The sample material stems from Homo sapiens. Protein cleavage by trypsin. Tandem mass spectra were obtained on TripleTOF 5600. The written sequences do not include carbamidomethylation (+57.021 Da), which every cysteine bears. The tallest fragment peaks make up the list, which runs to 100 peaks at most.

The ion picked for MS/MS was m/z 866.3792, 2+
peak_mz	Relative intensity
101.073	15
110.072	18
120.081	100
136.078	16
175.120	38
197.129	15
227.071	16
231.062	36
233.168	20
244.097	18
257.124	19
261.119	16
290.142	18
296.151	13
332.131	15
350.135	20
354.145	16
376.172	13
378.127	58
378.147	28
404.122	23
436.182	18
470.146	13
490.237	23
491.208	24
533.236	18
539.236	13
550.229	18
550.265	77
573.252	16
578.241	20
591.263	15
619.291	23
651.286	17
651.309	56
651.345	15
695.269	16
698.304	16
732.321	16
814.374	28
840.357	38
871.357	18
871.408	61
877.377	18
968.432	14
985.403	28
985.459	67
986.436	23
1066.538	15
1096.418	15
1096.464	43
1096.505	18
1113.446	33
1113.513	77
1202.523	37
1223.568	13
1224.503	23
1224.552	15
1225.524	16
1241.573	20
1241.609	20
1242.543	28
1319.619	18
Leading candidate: DDFLQQNGYTPYDR
Probability: 0.99
PTMs: none
Monoisotopic mass: 1730.7536 Da
Error: -5.6 ppm
Bond coverage: 10 of 13
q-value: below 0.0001
Organism: Homo sapiens
Neutral mass: 1730.744 Da
Peak identities:
m/z 175.120: y1
m/z 290.142: y2
m/z 550.265: y4
m/z 651.309: y5
m/z 814.374: y6
m/z 871.408: y7
m/z 1113.513: y9
m/z 1241.573: y10
m/z 231.062: b2
m/z 378.127: b3
m/z 491.208: b4
m/z 436.182: y3-NH3
m/z 533.236: y4-NH3
m/z 1096.464: y9-NH3
m/z 1223.568: y10-H2O
m/z 1224.552: y10-NH3
m/z 350.135: a3
m/z 257.124: internal QQ
m/z 101.073: imm(Q)
m/z 120.081: imm(F)
m/z 136.078: imm(Y)